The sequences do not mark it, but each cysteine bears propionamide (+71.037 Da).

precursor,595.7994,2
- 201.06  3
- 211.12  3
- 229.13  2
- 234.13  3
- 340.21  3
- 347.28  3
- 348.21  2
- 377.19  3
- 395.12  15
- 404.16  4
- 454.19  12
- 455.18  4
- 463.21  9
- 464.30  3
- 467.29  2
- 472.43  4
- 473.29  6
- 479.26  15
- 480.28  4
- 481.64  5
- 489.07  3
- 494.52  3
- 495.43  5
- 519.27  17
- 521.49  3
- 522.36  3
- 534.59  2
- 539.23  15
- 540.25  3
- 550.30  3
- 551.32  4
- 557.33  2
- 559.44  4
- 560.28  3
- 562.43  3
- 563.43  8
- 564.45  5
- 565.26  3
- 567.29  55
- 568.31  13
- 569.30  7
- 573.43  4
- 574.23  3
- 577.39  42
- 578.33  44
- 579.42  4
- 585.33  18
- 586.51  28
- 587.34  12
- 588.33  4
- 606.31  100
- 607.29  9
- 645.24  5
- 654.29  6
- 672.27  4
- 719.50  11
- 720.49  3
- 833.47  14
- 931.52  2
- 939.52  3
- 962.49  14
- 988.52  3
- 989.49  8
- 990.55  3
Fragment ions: y6 606.31, b5-H2O 567.29, b5 585.33, y5 519.27, y8 833.47, y9 962.49, b4-H2O 454.19, y7 719.50, y6 iso1 607.29, b6-H2O 654.29, b6 672.27, y2 234.13, a2 201.06, b2-H2O 211.12, y3 347.28, b3-H2O 340.21, b9-H2O 939.52, y7 iso1 720.49, b2 229.13, a5 557.33
Peptide call: EVENISN[Deamidated]GLSK (98%)
Elemental formula: C49H83N13O21; Bond coverage: 7 of 10; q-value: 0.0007; Source protein: DNA helicase RecQ (recQ, Q186Q8)

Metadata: Taxonomy: Clostridioides difficile 630. Cytosolic protein from sonicated cells, 14N sample mixed 1:1 with 15N heavy standard, SDS-PAGE with 10 gel slices, in-gel trypsin digestion, iRT peptides; nanoLC C18 80 min gradient, LTQ Orbitrap Velos Pro, top-20 DDA. Conditions of this sample: strain: 630Δerm; material: cells; extract: cytosolic protein fraction; medium: brain heart infusion (BHI) complex medium; time: late exponential phase; internal standard: 15N-labelled cells grown on 15N-CDCM. Digestion of the proteins employed trypsin. Fragmentation was carried out by CID, with LTQ Orbitrap Velos as the instrument. Fragment tolerance: 0.5 m/z.